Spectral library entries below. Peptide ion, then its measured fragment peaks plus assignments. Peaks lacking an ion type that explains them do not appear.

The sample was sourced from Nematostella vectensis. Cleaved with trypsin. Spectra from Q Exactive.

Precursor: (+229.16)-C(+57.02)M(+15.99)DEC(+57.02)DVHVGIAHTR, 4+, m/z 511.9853
102.055 25 imm E
110.071 100 imm H
133.042 15 imm C(cam)
175.118 19 y1
198.110 4 y3-H2O^2+
209.139 18 int. VH-CO
230.169 15 tag ion
237.133 24 int. VH
245.075 4 int. DE
276.064 9 int. C(+57.02)D
276.165 16 y2
336.201 3 int. VHV
352.159 9 int. DVH
362.204 15 a1
390.199 46 b1
413.223 29 y3
473.236 5 b2-CH4SO
484.260 27 y4
537.234 15 b2
580.318 4 y5-NH3
588.262 33 b3-CH4SO
597.343 6 y5
652.259 25 b3
654.365 66 y6
717.303 12 b4-CH4SO
753.432 35 y7
781.300 5 b4
890.491 36 y8
989.559 9 y9
992.360 8 b6-CH4SO
1056.357 4 b6
1104.587 4 y10
1228.485 3 b8-CH4SO
1264.615 6 y11
1292.483 3 b8
1375.645 4 y12-H2O
Match probability: 0.99

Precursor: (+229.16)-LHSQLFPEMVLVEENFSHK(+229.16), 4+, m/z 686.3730
101.071 9 imm Q
102.055 2 imm E
104.053 2 imm M
110.071 7 imm H
120.080 24 imm F
185.164 6 int. VL-CO
199.107 13 int. PE-CO
203.120 5 int. MV-CO
213.159 7 int. VL
216.097 4 int. SQ
227.102 41 int. PE
230.169 13 tag ion
231.115 6 int. MV
261.089 4 int. EM
315.258 3 a1
343.253 8 b1
344.198 4 int. MVL
358.141 29 int. PEM
374.169 2 int. FPE
376.274 21 y1
452.316 6 a2
457.210 14 int. PEMV
480.311 19 b2
513.333 19 y2
539.348 3 a3
549.332 5 b3-H2O
567.343 11 b3
570.293 6 int. PEMVL
600.364 21 y3
667.406 23 a4
669.361 2 int. PEMVLV
677.391 50 b4-H2O
695.401 100 b4
747.432 10 y4
780.489 18 a5
790.474 3 b5-H2O
808.484 48 b5
861.474 11 y5
927.557 9 a6
955.553 15 b6
972.508 3 y6-H2O
990.516 11 y6
1101.550 6 y7-H2O
1119.559 22 y7
1181.646 5 b8
1218.626 17 y8
1312.685 2 b9
1331.710 17 y9
1430.778 6 y10
1561.819 6 y11
1787.911 5 y13
Match probability: 0.99

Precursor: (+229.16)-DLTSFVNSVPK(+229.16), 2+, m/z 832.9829
120.080 3 imm F
230.169 29 tag ion
283.139 1 int. VNS-H2O
301.149 1 int. VNS
345.195 18 b1
376.274 8 y1
430.284 4 a2
458.279 11 b2
473.326 100 y2
531.330 2 a3
541.315 1 b3-H2O
559.326 11 b3
572.394 6 y3
618.364 2 a4
628.348 4 b4-H2O
646.357 12 b4
659.426 5 y4
756.437 1 y5-NH3
765.430 6 a5
773.467 8 y5
775.414 7 b5-H2O
793.425 17 b5
864.493 2 a6
872.535 5 y6
892.492 15 b6
978.545 2 a7
1006.535 12 b7
1019.607 3 y7
1065.571 3 a8
1075.557 11 b8-H2O
1093.566 18 b8
1106.635 3 y8
1164.641 4 a9
1174.625 9 b9-H2O
1192.635 12 b9
1207.682 3 y9
1320.764 2 y10
Match probability: 0.99

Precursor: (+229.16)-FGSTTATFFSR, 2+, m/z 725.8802
112.087 10 imm R-NH3
120.081 85 imm F
158.092 15 y1-NH3
175.118 51 y1
230.169 100 tag ion
235.107 5 int. FS
245.124 18 y2-NH3
249.123 5 int. TF
262.150 9 y2
349.243 19 a1
377.237 22 b1
392.192 13 y3-NH3
409.218 7 y3
434.259 9 b2
493.296 5 a3
521.290 9 b3
539.260 5 y4-NH3
556.286 6 y4
622.338 10 b4
657.334 5 y5
705.376 7 b5-H2O
723.385 18 b5
728.370 7 y6
766.426 5 a6
794.422 24 b6
829.417 8 y7
867.475 5 a7
877.458 20 b7-H2O
895.469 35 b7
930.465 8 y8
1014.545 6 a8
1017.499 8 y9
1024.526 9 b8-H2O
1042.537 16 b8
1056.510 4 y10-H2O
1074.519 38 y10
1189.608 6 b9
Match probability: 0.99